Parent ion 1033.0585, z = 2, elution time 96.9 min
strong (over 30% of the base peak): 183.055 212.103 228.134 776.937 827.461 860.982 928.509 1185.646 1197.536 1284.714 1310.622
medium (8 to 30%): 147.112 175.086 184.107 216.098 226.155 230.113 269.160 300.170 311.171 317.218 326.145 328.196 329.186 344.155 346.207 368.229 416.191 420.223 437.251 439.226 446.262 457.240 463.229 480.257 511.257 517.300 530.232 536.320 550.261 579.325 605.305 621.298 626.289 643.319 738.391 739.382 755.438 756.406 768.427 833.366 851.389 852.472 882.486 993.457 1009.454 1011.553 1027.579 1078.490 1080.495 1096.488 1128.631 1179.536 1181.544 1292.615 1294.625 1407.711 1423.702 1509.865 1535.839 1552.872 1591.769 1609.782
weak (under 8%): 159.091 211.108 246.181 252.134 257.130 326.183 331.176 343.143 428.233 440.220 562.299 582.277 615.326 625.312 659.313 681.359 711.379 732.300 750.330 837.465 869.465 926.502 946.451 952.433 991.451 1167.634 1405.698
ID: GLMPNPK[Carbamyl]VGTVTPNVAEAVK
Estimated confidence: 0.90
Modifications: carbamylation on K7
Elemental formula: C90H153N25O28S
Calculated mass: 2064.1038 Da
Intensity explained: 33%
Neutral mass: 2064.102 Da
Assignments:
mz,ion
1185.646,y12
827.461,y8
1284.714,y13
928.509,y9
776.937,y15^2
311.171,PNV internal
368.229,PK[Carbamyl]V internal
147.112,y1
768.427,y15-17^2
1027.579,y10
517.300,y5
1128.631,y11
579.325,PNPK[Carbamyl]V internal
480.257,PNPK[Carbamyl] internal
317.218,y3
328.196,K[Carbamyl]VG internal
446.262,y4
1535.839,y15-17
1552.872,y15
882.486,y17^2
511.257,b10-17^2
246.181,y2
343.143,MPN internal
1167.634,y12-18

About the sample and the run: The protein sample was treated with trypsin for digestion. Instrument: Q Exactive HF (fragmentation by HCD).